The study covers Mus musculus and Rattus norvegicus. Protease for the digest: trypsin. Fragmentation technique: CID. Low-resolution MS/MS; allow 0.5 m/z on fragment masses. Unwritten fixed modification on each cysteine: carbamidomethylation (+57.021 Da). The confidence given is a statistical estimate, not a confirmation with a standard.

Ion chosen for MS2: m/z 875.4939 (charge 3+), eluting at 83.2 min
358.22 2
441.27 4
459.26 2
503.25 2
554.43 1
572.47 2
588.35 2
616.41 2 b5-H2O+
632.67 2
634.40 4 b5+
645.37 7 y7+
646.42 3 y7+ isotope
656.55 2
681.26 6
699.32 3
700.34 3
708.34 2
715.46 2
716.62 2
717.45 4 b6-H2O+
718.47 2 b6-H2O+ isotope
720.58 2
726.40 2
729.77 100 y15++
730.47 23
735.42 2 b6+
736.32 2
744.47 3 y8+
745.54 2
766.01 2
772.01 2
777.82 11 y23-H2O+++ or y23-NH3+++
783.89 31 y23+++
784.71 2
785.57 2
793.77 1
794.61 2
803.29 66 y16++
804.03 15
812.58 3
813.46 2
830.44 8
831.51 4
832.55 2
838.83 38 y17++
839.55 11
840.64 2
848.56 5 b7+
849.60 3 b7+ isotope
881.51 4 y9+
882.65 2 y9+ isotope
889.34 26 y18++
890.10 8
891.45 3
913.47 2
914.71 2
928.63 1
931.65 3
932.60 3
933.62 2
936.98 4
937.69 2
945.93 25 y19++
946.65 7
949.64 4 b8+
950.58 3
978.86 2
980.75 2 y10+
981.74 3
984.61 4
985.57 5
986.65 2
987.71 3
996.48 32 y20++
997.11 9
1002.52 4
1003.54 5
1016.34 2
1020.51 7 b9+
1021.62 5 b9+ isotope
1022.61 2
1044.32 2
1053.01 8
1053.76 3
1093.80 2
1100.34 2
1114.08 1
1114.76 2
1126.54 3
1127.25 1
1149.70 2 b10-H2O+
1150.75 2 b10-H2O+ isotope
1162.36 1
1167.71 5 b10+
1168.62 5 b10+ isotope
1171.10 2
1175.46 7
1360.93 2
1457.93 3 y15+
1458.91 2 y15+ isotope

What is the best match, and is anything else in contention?
EFPFLTLTAFPPGLLVHVGGVVSAR
Probability correct: 0.99

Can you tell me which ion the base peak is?
Peak m/z 729.77 -> y15++: the last 15 residues (PPGLLVHVGGVVSAR), charge 2+.

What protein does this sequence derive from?
C2 domain-containing protein 5 (C2cd5, Q7TPS5, Mus musculus), residues 347 to 371; it is shared, with other genes numbering 1.

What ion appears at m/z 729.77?
m/z 729.77 = y15++; the last 15 residues (PPGLLVHVGGVVSAR), charge 2+.

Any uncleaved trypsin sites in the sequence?
Missed cleavages: none.